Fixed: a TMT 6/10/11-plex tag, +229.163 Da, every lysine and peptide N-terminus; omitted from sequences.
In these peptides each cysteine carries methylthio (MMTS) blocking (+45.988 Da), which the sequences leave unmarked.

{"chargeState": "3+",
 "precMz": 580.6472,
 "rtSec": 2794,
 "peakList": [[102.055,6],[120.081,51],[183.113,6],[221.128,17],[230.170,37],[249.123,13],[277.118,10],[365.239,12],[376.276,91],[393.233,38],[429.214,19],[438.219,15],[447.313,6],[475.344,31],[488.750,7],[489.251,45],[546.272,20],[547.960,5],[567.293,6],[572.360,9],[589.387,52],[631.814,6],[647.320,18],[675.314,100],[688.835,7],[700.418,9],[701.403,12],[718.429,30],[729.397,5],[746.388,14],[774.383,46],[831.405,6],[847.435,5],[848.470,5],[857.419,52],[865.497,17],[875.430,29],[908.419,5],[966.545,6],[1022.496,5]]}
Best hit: SGN[+0.9840]GEVTFENVK - fairly high, 95%
PTMs: deamidation on N3 | Theoretical neutral mass: 1738.9143 Da | Precursor mass error: +3.1 ppm | Backbone bonds with an ion: 9 of 11 | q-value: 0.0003 | Protein: Electrogenic aspartate/glutamate antiporter SLC25A12, mitochondrial (Slc25a12, Q8BH59) | Protein positions: 101-112
Matched peaks:
m/z 102.055: imm E
m/z 120.081: imm F
m/z 221.128: internal TF-CO
m/z 230.170: tag ion
m/z 249.123: internal TF
m/z 277.118: internal FE
m/z 376.276: y1
m/z 475.344: y2
m/z 489.251: b3
m/z 546.272: b4
m/z 572.360: y3-NH3
m/z 589.387: y3
m/z 647.320: a5
m/z 675.314: b5
m/z 700.418: y4-H2O
m/z 701.403: y4-NH3
m/z 718.429: y4
m/z 746.388: a6
m/z 774.383: b6
m/z 847.435: a7
m/z 848.470: y5-NH3
m/z 857.419: b7-H2O
m/z 865.497: y5
m/z 875.430: b7
m/z 966.545: y6
m/z 1022.496: b8

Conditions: organism=Mus musculus. Protease for the digest: trypsin. MS/MS acquired on Orbitrap Fusion Lumos.